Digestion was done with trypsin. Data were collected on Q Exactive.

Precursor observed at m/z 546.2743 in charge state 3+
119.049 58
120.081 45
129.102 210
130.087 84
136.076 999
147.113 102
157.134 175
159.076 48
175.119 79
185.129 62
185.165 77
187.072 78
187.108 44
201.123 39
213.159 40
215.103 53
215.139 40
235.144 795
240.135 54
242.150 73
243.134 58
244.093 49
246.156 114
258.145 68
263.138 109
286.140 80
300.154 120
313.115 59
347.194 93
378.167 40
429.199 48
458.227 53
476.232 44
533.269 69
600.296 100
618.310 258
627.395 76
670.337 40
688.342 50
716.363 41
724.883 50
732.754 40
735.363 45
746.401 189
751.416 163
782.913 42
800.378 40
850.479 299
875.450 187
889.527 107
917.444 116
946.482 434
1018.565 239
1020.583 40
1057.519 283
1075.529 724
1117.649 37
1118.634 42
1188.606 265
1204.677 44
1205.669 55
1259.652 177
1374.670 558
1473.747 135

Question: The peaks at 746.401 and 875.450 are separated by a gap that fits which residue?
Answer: Difference 129.049, in line with glutamate (E) (residue mass 129.043).

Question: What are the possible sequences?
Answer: YVDAIEAEKAAEAEK
Conf.: 99%
Lower-ranked matches: -

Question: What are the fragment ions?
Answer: 129.102 = y1-H2O, 130.087 = y1-NH3, 136.076 = imm(Y), 147.113 = y1, 157.134 = int AI-CO, 159.076 = int DA-CO, 185.129 = int AI, 187.072 = int DA, 187.108 = int VD-CO, 215.103 = int VD, 215.139 = int IE-CO, 235.144 = a2, 243.134 = int IE, 258.145 = y2-H2O, 263.138 = b2, 286.140 = int VDA, 300.154 = int DAI, 347.194 = y3, 378.167 = b3, 429.199 = int DAIE, 458.227 = y4-H2O, 476.232 = y4, 600.296 = y6-H2O, 618.310 = y6, 746.401 = y7, 875.450 = y8, 946.482 = y9, 1057.519 = y10-H2O, 1075.529 = y10, 1188.606 = y11, 1259.652 = y12, 1374.670 = y13, 1473.747 = y14

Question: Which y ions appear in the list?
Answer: y1, y3, y4, y6, y7, y8, y9, y10, y11, y12, y13 and y14.

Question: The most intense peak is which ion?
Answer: m/z: 136.076 | Ion: imm(Y) | Description: the immonium ion of tyrosine

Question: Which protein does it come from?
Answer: Proteasome subunit alpha type (PRE6, A0A1D8PSS4), residues 229 to 243.